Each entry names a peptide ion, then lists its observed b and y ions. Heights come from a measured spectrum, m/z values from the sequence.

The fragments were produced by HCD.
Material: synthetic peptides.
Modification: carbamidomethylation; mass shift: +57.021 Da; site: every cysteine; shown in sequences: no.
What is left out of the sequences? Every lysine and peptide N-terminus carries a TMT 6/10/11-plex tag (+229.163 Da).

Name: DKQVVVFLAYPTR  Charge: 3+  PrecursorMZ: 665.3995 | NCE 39
mz:175.119 int:3501 [y1]
mz:276.167 int:200 [y2]
mz:345.197 int:2300 [b1]
mz:351.731 int:1200 [b2++]
mz:373.219 int:2100 [y3]
mz:415.760 int:7100 [b3++]
mz:465.295 int:9702 [b4++]
mz:514.829 int:10000 [b5++]
mz:536.283 int:1300 [y4]
mz:564.363 int:8599 [b6++]
mz:607.320 int:2600 [y5]
mz:637.897 int:6299 [b7++]
mz:694.439 int:2400 [b8++]
mz:702.455 int:100 [b2]
mz:720.404 int:1899 [y6]
mz:729.958 int:1600 [b9++]
mz:825.501 int:1400 [y12++]
mz:830.514 int:400 [b3]
mz:867.472 int:2700 [y7]
mz:910.540 int:400 [b12++]
mz:929.582 int:400 [b4]
mz:966.541 int:1899 [y8]
mz:1028.651 int:300 [b5]
mz:1065.609 int:1300 [y9]
mz:1127.719 int:200 [b6]
mz:1164.678 int:400 [y10]
mz:1292.736 int:200 [y11]

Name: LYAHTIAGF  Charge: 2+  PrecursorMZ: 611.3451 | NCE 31
mz:166.086 int:700 [y1]
mz:223.108 int:500 [y2]
mz:294.145 int:400 [y3]
mz:343.254 int:300 [b1]
mz:357.710 int:4800 [b4++]
mz:407.229 int:100 [y4]
mz:408.234 int:10000 [b5++]
mz:464.776 int:1300 [b6++]
mz:500.295 int:2400 [b7++]
mz:506.318 int:600 [b2]
mz:528.806 int:1100 [b8++]
mz:577.355 int:3101 [b3]
mz:714.414 int:1700 [b4]
mz:815.461 int:1000 [b5]
mz:928.545 int:200 [b6]

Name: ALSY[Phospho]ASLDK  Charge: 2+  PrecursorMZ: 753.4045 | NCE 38
mz:301.207 int:6201 [b1]
mz:376.276 int:10000 [y1]
mz:414.291 int:3899 [b2]
mz:491.303 int:1899 [y2]
mz:501.323 int:2100 [b3]
mz:604.387 int:1100 [y3]
mz:691.419 int:1801 [y4]
mz:762.456 int:1700 [y5]
mz:815.390 int:1400 [b5]
mz:902.422 int:900 [b6]
mz:1005.486 int:700 [y6]
mz:1015.506 int:700 [b7]
mz:1092.518 int:1500 [y7]
mz:1130.533 int:3601 [b8]
mz:1205.602 int:1200 [y8]

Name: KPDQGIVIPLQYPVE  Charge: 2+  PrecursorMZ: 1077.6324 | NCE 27
mz:247.129 int:700 [y2]
mz:344.182 int:10000 [y3]
mz:507.245 int:5298 [y4]
mz:587.428 int:2200 [b1]
mz:598.874 int:2800 [b7++]
mz:635.304 int:500 [y5]
mz:655.416 int:9702 [b8++]
mz:703.942 int:600 [b9++]
mz:760.484 int:1600 [b10++]
mz:799.508 int:1700 [b3]
mz:824.514 int:6001 [b11++]
mz:845.440 int:5400 [y7]
mz:906.045 int:5498 [b12++]
mz:927.566 int:300 [b4]
mz:954.572 int:200 [b13++]
mz:958.524 int:600 [y8]
mz:984.588 int:200 [b5]
mz:1004.106 int:700 [b14++]
mz:1097.672 int:800 [b6]
mz:1196.740 int:1801 [b7]
mz:1309.824 int:7002 [b8]
mz:1519.961 int:400 [b10]
mz:1648.020 int:500 [b11]
mz:1811.083 int:400 [b12]

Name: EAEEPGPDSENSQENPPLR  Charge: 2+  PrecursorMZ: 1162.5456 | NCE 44
mz:175.119 int:3401 [y1]
mz:288.203 int:400 [y2]
mz:359.213 int:10000 [b1]
mz:385.256 int:1100 [y3]
mz:430.250 int:6699 [b2]
mz:482.309 int:7798 [y4]
mz:559.292 int:9199 [b3]
mz:596.352 int:3000 [y5]
mz:688.335 int:5200 [b4]
mz:725.394 int:600 [y6]
mz:785.388 int:700 [b5]
mz:842.409 int:1000 [b6]
mz:853.453 int:500 [y7]
mz:940.485 int:900 [y8]
mz:1054.528 int:1700 [y9]
mz:1141.521 int:100 [b9]
mz:1183.570 int:300 [y10]
mz:1270.602 int:3101 [y11]
mz:1384.607 int:100 [b11]
mz:1385.629 int:300 [y12]
mz:1471.639 int:100 [b12]
mz:1482.682 int:300 [y13]
mz:1539.703 int:400 [y14]
mz:1636.756 int:1100 [y15]

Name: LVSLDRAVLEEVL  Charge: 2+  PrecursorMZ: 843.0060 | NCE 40
mz:132.102 int:1100 [y1]
mz:231.170 int:2000 [y2]
mz:343.254 int:10000 [b1]
mz:442.323 int:4500 [b2]
mz:457.287 int:3601 [b6++]
mz:492.806 int:1500 [b7++]
mz:529.355 int:3101 [b3]
mz:542.340 int:1899 [b8++]
mz:598.882 int:1700 [b9++]
mz:642.439 int:2600 [b4]
mz:663.403 int:6802 [b10++]
mz:727.924 int:7100 [b11++]
mz:757.466 int:4800 [b5]
mz:777.459 int:1100 [b12++]
mz:913.567 int:300 [b6]
mz:928.546 int:5498 [y8]
mz:1043.573 int:400 [y9]
mz:1083.672 int:300 [b8]
mz:1156.657 int:400 [y10]
mz:1196.756 int:200 [b9]
mz:1243.689 int:1600 [y11]
mz:1325.799 int:600 [b10]
mz:1342.758 int:2800 [y12]
mz:1454.842 int:400 [b11]

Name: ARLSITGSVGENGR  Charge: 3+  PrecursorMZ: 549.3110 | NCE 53
mz:175.119 int:10000 [y1]
mz:229.158 int:6431 [b2++]
mz:232.140 int:3215 [y2]
mz:285.700 int:893 [b3++]
mz:301.207 int:5356 [b1]
mz:329.216 int:2322 [b4++]
mz:346.183 int:6787 [y3]
mz:385.758 int:536 [b5++]
mz:436.282 int:1071 [b6++]
mz:457.308 int:1250 [b2]
mz:464.793 int:2678 [b7++]
mz:475.226 int:893 [y4]
mz:508.309 int:2500 [b8++]
mz:532.247 int:6606 [y5]
mz:570.393 int:357 [b3]
mz:631.316 int:1250 [y6]
mz:657.424 int:893 [b4]
mz:718.348 int:1071 [y7]
mz:775.369 int:1964 [y8]
mz:876.417 int:1428 [y9]
mz:928.578 int:714 [b7]
mz:1015.610 int:536 [b8]

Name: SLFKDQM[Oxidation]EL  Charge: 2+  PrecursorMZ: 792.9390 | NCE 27
mz:317.202 int:1000 [b1]
mz:408.180 int:200 [y3]
mz:430.286 int:1000 [b2]
mz:467.810 int:1000 [b4++]
mz:525.323 int:10000 [b5++]
mz:536.238 int:800 [y4]
mz:577.355 int:600 [b3]
mz:589.353 int:1500 [b6++]
mz:651.265 int:100 [y5]
mz:662.870 int:2200 [b7++]
mz:727.392 int:4800 [b8++]
mz:934.613 int:200 [b4]
mz:1008.523 int:300 [y6]
mz:1049.640 int:1000 [b5]
mz:1155.592 int:300 [y7]
mz:1177.698 int:200 [b6]
mz:1268.676 int:200 [y8]

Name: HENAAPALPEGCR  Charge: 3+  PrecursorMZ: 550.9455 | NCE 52
mz:175.119 int:1899 [y1]
mz:184.118 int:1100 [b1++]
mz:248.639 int:2000 [b2++]
mz:305.661 int:10000 [b3++]
mz:309.637 int:200 [y5++]
mz:335.150 int:200 [y2]
mz:341.180 int:3000 [b4++]
mz:367.229 int:6201 [b1]
mz:376.698 int:200 [b5++]
mz:392.171 int:2500 [y3]
mz:496.272 int:3701 [b2]
mz:521.214 int:1000 [y4]
mz:610.315 int:3601 [b3]
mz:618.266 int:2700 [y5]
mz:681.352 int:1700 [b4]
mz:731.350 int:300 [y6]
mz:752.389 int:1000 [b5]
mz:802.388 int:400 [y7]
mz:899.440 int:600 [y8]

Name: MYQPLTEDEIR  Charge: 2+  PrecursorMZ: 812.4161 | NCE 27
mz:175.119 int:4302 [y1]
mz:288.203 int:10000 [y2]
mz:361.211 int:6128 [b1]
mz:417.246 int:7744 [y3]
mz:524.274 int:4194 [b2]
mz:532.273 int:2366 [y4]
mz:652.333 int:10000 [b3]
mz:661.315 int:430 [y5]
mz:749.385 int:323 [b4]
mz:762.363 int:645 [y6]
mz:862.469 int:1936 [b5]
mz:875.447 int:215 [y7]
mz:963.517 int:860 [b6]
mz:972.500 int:6021 [y8]
mz:1092.560 int:1290 [b7]
mz:1100.558 int:1075 [y9]
mz:1207.587 int:2581 [b8]
mz:1263.622 int:2258 [y10]
mz:1336.629 int:2581 [b9]
mz:1449.713 int:645 [b10]

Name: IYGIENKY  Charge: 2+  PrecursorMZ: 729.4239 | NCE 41
mz:182.081 int:500 [y1]
mz:343.254 int:10000 [b1]
mz:506.318 int:5000 [b2]
mz:539.339 int:3401 [y2]
mz:563.339 int:9102 [b3]
mz:638.887 int:400 [b7++]
mz:653.382 int:4800 [y3]
mz:676.423 int:3401 [b4]
mz:782.425 int:4099 [y4]
mz:805.466 int:3899 [b5]
mz:895.509 int:1200 [y5]
mz:919.509 int:2100 [b6]
mz:952.530 int:4399 [y6]
mz:1115.593 int:4600 [y7]